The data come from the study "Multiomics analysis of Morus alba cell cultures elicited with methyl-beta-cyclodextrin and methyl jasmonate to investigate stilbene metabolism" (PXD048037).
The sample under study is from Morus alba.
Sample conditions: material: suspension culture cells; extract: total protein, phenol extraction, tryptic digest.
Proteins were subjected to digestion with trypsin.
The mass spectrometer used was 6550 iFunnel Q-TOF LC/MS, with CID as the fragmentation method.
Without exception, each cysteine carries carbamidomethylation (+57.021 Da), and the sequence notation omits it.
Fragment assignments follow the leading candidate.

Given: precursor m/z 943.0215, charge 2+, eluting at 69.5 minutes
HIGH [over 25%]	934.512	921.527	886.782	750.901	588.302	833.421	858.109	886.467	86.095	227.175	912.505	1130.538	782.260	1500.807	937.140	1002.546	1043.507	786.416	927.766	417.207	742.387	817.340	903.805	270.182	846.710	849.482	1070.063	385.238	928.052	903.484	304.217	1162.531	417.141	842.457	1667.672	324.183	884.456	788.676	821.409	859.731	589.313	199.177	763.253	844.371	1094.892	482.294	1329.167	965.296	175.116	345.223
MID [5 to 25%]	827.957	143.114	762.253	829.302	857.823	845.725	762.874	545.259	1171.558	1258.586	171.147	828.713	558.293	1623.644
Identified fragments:
175.12,y1
345.22,y3
588.30,y5
903.48,y8
1002.55,y9
1500.81,y13
750.90,y13^2
786.42,y14^2
886.47,y16^2
227.18,b2
385.24,b4
482.29,b5
742.39,y13-NH3^2
821.41,y15-NH3^2
199.18,a2
934.51,prec-NH3^2
86.10,Imm-L/I
Call: ILSAPETK(carb)VTTLENGLR
Assignment confidence: 55%
Also possible: nothing close
Measured neutral mass: 1884.028 Da